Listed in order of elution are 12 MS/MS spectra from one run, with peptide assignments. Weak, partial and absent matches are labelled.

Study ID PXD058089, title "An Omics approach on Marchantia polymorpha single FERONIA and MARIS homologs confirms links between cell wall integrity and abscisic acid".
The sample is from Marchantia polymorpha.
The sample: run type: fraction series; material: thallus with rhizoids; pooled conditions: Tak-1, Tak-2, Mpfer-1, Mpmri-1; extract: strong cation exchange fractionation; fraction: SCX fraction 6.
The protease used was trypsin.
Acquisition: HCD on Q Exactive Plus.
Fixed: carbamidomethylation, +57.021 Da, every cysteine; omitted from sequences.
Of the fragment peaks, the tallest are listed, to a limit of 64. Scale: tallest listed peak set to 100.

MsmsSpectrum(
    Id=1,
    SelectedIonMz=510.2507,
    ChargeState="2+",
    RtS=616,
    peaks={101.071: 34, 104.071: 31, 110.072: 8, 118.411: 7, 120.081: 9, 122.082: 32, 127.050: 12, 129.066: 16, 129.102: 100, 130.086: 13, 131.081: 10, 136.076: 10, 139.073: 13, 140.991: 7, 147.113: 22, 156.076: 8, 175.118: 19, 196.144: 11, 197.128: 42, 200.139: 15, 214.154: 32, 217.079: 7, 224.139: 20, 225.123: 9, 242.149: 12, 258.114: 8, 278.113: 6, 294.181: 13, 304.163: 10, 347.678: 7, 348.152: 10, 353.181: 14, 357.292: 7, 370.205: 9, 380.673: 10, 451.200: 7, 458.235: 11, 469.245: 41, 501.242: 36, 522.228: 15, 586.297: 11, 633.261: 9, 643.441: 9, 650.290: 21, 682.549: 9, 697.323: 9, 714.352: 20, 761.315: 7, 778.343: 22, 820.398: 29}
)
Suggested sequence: QLQQAM(+15.99)ER
Estimated probability: 99%
Annotated peaks:
101.071  a(1)
175.118  y(1)
214.154  a(2)
224.139  b(2)-H2O
225.123  b(2)-NH3
242.149  b(2)
304.163  y(2)
353.181  b(3)-NH3
370.205  b(3)
380.673  y(6)-H2O++
451.200  y(3)
458.235  y(4)-CH4SO
501.242  prec-H2O++
522.228  y(4)
633.261  y(5)-NH3
650.290  y(5)
714.352  y(6)-CH4SO
761.315  y(6)-NH3
778.343  y(6)

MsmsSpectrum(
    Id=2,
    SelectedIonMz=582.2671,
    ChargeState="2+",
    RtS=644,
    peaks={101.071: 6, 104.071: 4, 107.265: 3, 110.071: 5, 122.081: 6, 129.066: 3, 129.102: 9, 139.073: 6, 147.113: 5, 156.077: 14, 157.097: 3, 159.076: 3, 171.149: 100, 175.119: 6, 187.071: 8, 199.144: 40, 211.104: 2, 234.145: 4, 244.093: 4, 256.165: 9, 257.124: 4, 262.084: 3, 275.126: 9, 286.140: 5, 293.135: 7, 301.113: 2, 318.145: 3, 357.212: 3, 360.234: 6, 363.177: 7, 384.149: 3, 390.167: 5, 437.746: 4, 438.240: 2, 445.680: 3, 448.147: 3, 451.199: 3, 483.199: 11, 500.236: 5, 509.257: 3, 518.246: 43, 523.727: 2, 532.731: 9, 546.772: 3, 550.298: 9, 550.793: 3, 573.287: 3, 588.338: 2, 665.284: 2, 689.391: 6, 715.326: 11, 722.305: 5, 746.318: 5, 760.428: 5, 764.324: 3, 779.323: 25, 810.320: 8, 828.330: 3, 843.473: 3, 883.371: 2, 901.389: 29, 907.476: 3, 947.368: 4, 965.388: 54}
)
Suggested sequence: VVGEGGM(+15.99)PGAHH
Estimated probability: 99%
Annotated peaks:
101.071  int. GA-CO
110.071  imm. H
129.066  int. GA
129.102  int. VG-CO
156.077  y(1)
157.097  int. VG
159.076  int. GE-CO
171.149  a(2)
187.071  int. GE
199.144  b(2)
244.093  int. GEG
256.165  b(3)
262.084  int. GGM(+15.99)
275.126  y(2)-H2O
286.140  int. VGE
293.135  y(2)
301.113  int. GEGG
363.177  int. PGAH
390.167  y(8)++
445.680  y(9)-H2O++
451.199  y(10)-CH4SO++
483.199  y(10)++
518.246  y(5)
523.727  y(11)-H2O++
532.731  y(11)++
665.284  y(6)
715.326  y(8)-CH4SO
722.305  y(7)
779.323  y(8)
901.389  y(10)-CH4SO
947.368  y(10)-H2O
965.388  y(10)

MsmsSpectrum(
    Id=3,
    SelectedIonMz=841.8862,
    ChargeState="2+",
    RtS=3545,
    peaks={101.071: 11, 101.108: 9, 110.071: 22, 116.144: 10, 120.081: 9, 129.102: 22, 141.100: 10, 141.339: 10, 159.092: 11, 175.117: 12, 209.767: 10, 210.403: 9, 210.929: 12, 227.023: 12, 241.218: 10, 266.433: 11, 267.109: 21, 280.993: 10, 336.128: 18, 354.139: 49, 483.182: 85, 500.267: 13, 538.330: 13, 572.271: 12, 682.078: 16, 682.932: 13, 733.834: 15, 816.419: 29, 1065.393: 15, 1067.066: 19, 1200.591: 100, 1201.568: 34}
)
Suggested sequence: DTHEPTGEPESLWGK
Estimated probability: 60%
Annotated peaks:
101.108  imm. K
110.071  imm. H
129.102  y(1)-H2O
159.092  imm. W
267.109  int. HE
336.128  b(3)-H2O
354.139  b(3)
483.182  b(4)
816.419  y(7)
1200.591  y(11)

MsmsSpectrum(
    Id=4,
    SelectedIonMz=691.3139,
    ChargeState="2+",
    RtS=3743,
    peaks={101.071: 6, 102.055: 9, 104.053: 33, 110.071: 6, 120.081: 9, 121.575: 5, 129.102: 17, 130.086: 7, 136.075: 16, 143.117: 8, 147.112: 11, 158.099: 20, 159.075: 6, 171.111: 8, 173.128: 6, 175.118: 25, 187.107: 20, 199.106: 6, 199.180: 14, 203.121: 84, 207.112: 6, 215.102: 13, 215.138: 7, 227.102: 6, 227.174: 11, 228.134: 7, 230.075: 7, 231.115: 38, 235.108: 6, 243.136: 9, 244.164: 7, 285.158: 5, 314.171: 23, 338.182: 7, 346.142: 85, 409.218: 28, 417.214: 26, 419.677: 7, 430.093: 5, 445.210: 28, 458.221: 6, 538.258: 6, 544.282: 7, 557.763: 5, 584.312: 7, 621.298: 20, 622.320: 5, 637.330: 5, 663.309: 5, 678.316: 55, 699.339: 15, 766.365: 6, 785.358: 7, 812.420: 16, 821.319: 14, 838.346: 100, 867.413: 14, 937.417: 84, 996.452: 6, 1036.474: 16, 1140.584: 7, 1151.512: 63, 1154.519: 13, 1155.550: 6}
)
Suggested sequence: MVDVVCGPDAYR
Estimated probability: 99%
Annotated peaks:
104.053  imm. M
136.075  imm. Y
175.118  y(1)
187.107  int. VD-CO
203.121  a(2)
207.112  int. AY-CO
215.102  int. VD
231.115  b(2)
235.108  int. AY
314.171  int. VDV
338.182  y(2)
346.142  b(3)
409.218  y(3)
417.214  a(4)
419.677  y(7)++
445.210  b(4)
544.282  b(5)
621.298  y(5)
678.316  y(6)
821.319  y(7)-NH3
838.346  y(7)
937.417  y(8)
1151.512  y(10)
Probable co-eluting peptide: LENTLLDGSPAPR, 2+, precursor 691.87. Ions: b(4) 458.221, y(6) 584.312, y(7) 699.339, y(8) 812.420

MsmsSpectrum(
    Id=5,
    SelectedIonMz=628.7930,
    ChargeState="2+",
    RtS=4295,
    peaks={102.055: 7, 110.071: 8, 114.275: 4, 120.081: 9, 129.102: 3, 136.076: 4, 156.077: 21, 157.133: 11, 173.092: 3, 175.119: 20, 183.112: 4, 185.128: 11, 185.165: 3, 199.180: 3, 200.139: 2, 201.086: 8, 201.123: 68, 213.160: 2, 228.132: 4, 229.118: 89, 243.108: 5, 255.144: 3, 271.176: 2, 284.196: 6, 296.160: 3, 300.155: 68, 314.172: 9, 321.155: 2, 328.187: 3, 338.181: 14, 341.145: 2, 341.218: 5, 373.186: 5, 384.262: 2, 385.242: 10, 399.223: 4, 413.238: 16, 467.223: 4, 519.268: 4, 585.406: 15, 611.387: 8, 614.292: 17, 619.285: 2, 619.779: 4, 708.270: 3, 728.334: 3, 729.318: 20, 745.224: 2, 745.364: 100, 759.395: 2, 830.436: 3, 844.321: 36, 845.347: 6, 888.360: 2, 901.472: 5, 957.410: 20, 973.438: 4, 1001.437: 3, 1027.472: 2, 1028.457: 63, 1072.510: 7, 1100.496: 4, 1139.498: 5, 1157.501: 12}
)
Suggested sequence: VEALDDFEYR
Estimated probability: 99%
Annotated peaks:
102.055  imm. E
120.081  imm. F
136.076  imm. Y
157.133  int. AL-CO
173.092  int. EA-CO
175.119  y(1)
185.128  int. AL
201.086  int. EA
201.123  a(2)
229.118  b(2)
296.160  int. EAL-H2O
300.155  b(3)
314.172  int. EAL
321.155  y(2)-NH3
338.181  y(2)
385.242  a(4)
413.238  b(4)
467.223  y(3)
614.292  y(4)
729.318  y(5)
1028.457  y(8)
1139.498  y(9)-H2O
1157.501  y(9)

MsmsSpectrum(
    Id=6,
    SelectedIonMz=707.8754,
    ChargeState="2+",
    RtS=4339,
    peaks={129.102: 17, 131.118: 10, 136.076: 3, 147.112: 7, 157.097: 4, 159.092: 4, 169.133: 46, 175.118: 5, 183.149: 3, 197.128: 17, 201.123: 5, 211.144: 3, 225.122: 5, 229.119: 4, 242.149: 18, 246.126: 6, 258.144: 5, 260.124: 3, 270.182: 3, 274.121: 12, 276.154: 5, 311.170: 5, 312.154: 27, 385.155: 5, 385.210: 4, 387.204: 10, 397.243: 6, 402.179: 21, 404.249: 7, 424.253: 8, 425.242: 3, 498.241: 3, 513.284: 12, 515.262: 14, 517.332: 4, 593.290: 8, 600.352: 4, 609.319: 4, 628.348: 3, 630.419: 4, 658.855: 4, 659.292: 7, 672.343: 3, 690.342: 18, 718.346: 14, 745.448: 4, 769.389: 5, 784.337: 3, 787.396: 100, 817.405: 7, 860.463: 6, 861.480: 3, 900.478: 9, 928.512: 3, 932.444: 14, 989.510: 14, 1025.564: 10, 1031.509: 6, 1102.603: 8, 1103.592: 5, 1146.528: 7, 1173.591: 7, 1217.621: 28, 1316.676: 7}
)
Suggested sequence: LQCLIPPPEGYK
Estimated probability: 99%
Annotated peaks:
129.102  y(1)-H2O
136.076  imm. Y
147.112  y(1)
225.122  b(2)-NH3
242.149  b(2)
385.155  b(3)-NH3
387.204  int. CLI
402.179  b(3)
515.262  b(4)
593.290  y(5)
600.352  a(5)
628.348  b(5)
690.342  y(6)
769.389  y(7)-H2O
787.396  y(7)
900.478  y(8)
1031.509  b(9)-NH3
1173.591  y(10)
Probable co-eluting peptide: GVLDVDVGGDSNIR, 2+, precursor 708.36. Ions: b(2) 157.097, y(1) 175.118, b(3) 270.182, y(7) 718.346, y(9) 932.444, y(11) 1146.528

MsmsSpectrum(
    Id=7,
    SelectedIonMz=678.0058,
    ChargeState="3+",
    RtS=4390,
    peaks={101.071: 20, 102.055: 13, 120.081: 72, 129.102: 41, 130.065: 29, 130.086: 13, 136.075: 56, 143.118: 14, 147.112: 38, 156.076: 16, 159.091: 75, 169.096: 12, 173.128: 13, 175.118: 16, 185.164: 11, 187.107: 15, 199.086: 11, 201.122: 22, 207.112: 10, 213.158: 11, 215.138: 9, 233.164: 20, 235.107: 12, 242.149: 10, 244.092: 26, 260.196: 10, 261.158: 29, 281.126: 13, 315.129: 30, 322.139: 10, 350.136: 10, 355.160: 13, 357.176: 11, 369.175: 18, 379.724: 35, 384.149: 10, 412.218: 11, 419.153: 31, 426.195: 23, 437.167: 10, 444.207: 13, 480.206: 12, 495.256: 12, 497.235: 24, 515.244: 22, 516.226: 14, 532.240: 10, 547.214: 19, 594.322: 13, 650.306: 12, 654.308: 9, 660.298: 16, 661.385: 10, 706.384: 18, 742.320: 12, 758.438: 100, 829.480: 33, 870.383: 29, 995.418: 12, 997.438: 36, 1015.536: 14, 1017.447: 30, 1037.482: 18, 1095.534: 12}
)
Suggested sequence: KEEEPEQFWAPSQVTVK
Estimated probability: 99%
Annotated peaks:
101.071  imm. Q
102.055  imm. E
120.081  imm. F
129.102  y(1)-H2O
130.086  y(1)-NH3
147.112  y(1)
159.091  imm. W
215.138  y(4)-NH3++
355.160  int. PEQ
369.175  b(3)-H2O
379.724  y(7)++
412.218  int. PSQV
516.226  b(4)
661.385  y(6)
742.320  b(6)
758.438  y(7)
829.480  y(8)
870.383  b(7)
1017.447  b(8)

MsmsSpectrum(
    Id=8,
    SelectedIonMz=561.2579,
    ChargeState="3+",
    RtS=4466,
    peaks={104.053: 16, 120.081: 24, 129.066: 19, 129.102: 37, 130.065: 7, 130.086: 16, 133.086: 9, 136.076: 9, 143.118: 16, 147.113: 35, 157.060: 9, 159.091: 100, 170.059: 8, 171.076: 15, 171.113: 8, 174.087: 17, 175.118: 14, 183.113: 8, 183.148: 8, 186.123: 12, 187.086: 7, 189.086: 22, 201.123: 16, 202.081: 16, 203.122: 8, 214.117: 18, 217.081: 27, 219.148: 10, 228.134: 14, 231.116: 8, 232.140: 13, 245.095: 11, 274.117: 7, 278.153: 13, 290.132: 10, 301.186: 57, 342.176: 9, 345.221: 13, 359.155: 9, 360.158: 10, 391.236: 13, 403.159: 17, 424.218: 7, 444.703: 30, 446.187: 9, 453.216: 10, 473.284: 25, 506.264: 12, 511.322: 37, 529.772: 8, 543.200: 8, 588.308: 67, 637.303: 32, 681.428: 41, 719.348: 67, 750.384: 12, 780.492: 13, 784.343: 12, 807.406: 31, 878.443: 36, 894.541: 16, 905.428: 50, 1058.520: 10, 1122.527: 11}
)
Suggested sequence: NSDKDPM(+15.99)AGIMDLMK
Estimated probability: 99%
Annotated peaks:
104.053  imm. M
129.102  y(1)-H2O
130.086  y(1)-NH3
147.113  y(1)
174.087  a(2)
202.081  b(2)
278.153  y(2)
359.155  int. DKD
360.158  int. IMD
391.236  y(3)
446.187  int. SDKD
506.264  y(4)
543.200  b(5)-NH3
637.303  y(5)
750.384  y(6)
807.406  y(7)
878.443  y(8)
1122.527  y(10)

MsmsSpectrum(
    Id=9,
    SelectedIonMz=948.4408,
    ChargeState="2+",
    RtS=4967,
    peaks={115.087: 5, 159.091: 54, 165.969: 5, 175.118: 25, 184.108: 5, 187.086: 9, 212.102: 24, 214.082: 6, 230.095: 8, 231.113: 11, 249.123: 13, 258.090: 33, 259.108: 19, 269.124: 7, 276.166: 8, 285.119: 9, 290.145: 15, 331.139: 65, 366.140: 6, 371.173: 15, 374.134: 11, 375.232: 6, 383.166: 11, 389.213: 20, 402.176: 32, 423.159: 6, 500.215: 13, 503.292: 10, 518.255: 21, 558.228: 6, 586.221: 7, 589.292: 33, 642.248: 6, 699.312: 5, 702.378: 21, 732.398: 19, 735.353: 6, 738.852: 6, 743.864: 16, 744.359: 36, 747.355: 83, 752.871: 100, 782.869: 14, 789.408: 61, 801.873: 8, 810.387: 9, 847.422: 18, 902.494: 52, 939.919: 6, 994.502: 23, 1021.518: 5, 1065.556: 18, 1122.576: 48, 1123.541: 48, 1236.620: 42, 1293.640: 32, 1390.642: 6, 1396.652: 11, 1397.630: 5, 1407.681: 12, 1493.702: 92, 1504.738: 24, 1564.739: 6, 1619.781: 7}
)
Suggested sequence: EFDPNGNGYLSLAEVDR
Estimated probability: 99%
Annotated peaks:
175.118  y(1)
184.108  int. PN-CO
212.102  int. PN
249.123  a(2)
259.108  b(2)-H2O
269.124  int. PNG
290.145  y(2)
374.134  b(3)-H2O
383.166  int. PNGN
389.213  y(3)
518.255  y(4)
589.292  y(5)
642.248  b(6)-H2O
702.378  y(6)
743.864  y(14)-H2O++
744.359  y(14)-NH3++
752.871  y(14)++
789.408  y(7)
801.873  y(15)-NH3++
810.387  y(15)++
902.494  y(8)
939.919  prec-NH3++
1065.556  y(9)
1122.576  y(10)
1236.620  y(11)
1293.640  y(12)
1407.681  y(13)
1504.738  y(14)
Probable co-eluting peptide: SGWAPCIEFDTQGAVTR, 2+, precursor 947.94. Ions: y(2) 276.166, b(3) 331.139, y(3) 375.232, b(4) 402.176, y(5) 503.292, y(7) 732.398, y(8) 847.422, y(10) 1123.541, y(12) 1396.652, y(13) 1493.702, y(14) 1564.739

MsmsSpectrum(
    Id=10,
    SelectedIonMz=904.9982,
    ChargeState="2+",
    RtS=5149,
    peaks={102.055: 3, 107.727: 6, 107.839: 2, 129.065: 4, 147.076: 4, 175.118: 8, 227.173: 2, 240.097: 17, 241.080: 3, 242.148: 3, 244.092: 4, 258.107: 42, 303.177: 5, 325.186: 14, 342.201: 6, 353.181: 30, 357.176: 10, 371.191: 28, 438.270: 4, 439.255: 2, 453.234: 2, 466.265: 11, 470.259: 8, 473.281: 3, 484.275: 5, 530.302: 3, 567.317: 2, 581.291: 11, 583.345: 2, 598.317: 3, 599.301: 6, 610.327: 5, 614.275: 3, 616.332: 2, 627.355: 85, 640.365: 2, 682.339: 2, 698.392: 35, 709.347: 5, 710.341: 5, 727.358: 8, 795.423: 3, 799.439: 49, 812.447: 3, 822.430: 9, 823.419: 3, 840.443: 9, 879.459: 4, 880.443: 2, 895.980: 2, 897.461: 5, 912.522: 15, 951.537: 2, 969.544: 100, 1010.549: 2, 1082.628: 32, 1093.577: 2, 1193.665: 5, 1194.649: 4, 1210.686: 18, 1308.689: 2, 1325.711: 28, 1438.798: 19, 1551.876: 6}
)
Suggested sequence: EQILDQLGLTAPGGLQR
Estimated probability: 99%
Annotated peaks:
102.055  a(1)
175.118  y(1)
227.173  int. IL
240.097  b(2)-H2O
241.080  b(2)-NH3
242.148  int. QI
244.092  int. DQ
258.107  b(2)
303.177  y(2)
325.186  int. PGGL
342.201  int. ILD
353.181  b(3)-H2O
357.176  int. LDQ
371.191  b(3)
466.265  b(4)-H2O
470.259  int. QILD
473.281  y(4)
484.275  b(4)
530.302  y(5)
581.291  b(5)-H2O
599.301  b(5)
610.327  y(6)-NH3
627.355  y(6)
698.392  y(7)
709.347  b(6)-H2O
727.358  b(6)
799.439  y(8)
812.447  a(7)
822.430  b(7)-H2O
823.419  b(7)-NH3
840.443  b(7)
879.459  b(8)-H2O
880.443  b(8)-NH3
895.980  prec-H2O++
897.461  b(8)
912.522  y(9)
951.537  y(10)-H2O
969.544  y(10)
1010.549  b(9)
1082.628  y(11)
1093.577  b(10)-H2O
1193.665  y(12)-NH3
1210.686  y(12)
1308.689  y(13)-NH3
1325.711  y(13)
1438.798  y(14)
1551.876  y(15)

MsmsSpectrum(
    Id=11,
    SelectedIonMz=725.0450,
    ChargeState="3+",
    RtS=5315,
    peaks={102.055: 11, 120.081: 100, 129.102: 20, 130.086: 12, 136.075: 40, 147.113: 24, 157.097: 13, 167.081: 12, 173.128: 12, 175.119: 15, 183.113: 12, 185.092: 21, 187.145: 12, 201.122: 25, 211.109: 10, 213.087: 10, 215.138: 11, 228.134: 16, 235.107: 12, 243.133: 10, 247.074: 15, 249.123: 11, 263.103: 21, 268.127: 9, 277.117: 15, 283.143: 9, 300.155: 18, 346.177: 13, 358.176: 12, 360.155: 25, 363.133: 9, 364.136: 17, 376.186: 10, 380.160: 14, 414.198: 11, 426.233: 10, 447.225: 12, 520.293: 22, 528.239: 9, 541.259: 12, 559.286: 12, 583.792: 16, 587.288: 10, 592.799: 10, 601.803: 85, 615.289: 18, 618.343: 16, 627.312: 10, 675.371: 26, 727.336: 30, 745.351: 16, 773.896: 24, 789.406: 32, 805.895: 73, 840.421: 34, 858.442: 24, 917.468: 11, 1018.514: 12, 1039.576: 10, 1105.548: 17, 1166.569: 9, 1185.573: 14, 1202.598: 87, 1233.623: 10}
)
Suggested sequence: MDLGGLGTLIPSTQNGPSSSLK
Estimated probability: 99%
Annotated peaks:
129.102  y(1)-H2O
130.086  y(1)-NH3
147.113  y(1)
228.134  int. LGG
247.074  b(2)
360.155  b(3)
414.198  int. PSTQ
528.239  int. PSTQN
559.286  a(6)
587.288  b(6)
592.799  y(12)-H2O++
601.803  y(12)++
618.343  y(6)
675.371  y(7)
727.336  b(8)-H2O
745.351  b(8)
789.406  y(8)
840.421  b(9)-H2O
858.442  b(9)
917.468  y(9)
1018.514  y(10)
1105.548  y(11)
1185.573  y(12)-NH3
1202.598  y(12)

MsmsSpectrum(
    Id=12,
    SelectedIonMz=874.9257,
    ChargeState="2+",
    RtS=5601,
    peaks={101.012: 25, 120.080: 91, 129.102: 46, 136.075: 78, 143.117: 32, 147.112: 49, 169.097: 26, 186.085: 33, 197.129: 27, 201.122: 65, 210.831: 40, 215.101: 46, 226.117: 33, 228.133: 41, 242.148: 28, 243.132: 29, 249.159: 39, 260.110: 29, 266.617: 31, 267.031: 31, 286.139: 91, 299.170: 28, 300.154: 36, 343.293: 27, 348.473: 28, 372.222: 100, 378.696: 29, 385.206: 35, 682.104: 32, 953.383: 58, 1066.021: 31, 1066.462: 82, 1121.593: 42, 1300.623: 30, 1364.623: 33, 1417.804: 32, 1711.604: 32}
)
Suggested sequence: DVAVANIIWDM(+15.99)MQAR
Estimated probability: 50%
Alternative assignments: DVAVANIIWDMM(+15.99)QAR, probability 35%
These differ only in where the modification sits.
Annotated peaks (best match):
215.101  b(2)
242.148  int. AVA
286.139  b(3)
299.170  int. ANI
385.206  b(4)
953.383  y(7)
1066.462  y(8)
1364.623  y(11)